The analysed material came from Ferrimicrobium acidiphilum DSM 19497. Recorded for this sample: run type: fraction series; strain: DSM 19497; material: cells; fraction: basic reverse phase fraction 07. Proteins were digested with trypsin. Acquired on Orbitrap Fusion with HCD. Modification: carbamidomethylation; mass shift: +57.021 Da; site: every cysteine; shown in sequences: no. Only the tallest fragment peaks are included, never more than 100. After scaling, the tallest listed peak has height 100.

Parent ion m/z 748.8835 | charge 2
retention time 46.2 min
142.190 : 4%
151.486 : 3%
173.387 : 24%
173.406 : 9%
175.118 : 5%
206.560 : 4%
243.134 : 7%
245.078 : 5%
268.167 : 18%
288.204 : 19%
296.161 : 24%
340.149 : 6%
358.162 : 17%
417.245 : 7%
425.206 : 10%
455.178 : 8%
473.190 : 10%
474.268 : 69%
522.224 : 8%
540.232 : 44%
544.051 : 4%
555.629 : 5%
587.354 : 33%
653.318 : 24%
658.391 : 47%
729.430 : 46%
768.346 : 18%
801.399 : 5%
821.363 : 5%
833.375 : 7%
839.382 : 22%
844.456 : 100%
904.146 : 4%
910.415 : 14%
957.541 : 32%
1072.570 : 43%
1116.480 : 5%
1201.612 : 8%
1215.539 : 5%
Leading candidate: [Gln->pyro-Glu]-QAIEDLDAAIGEIR (prob. 99%)
Calculated mass: 1495.7518 Da
Bonds covered: 11 of 13
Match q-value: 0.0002
From protein: Redox sensor histidine kinase response regulator DevS (devS, A0A0D8FXT4)
Protein's organism: Ferrimicrobium acidiphilum
Observed mass: 1495.752 Da
Order not fixed by the main ion series: Q1-I3
Fragment matches: 844.456 [y8]; 474.268 [y4]; 658.391 [y6]; 729.430 [y7]; 540.232 [b5]; 1072.570 [y10]; 587.354 [y5]; 957.541 [y9]; 653.318 [b6]; 296.161 [b3]; 839.382 [b8]; 288.204 [y2]; 268.167 [a3]; 768.346 [b7]; 358.162 [internal IED]; 910.415 [b9]; 425.206 [b4]; 473.190 [internal EDLD]; 522.224 [b5-H2O]; 1201.612 [y11]; 243.134 [internal IE]; 417.245 [y3]; 340.149 [internal IED-H2O]; 175.118 [y1]; 821.363 [b8-H2O]; 245.078 [internal ED]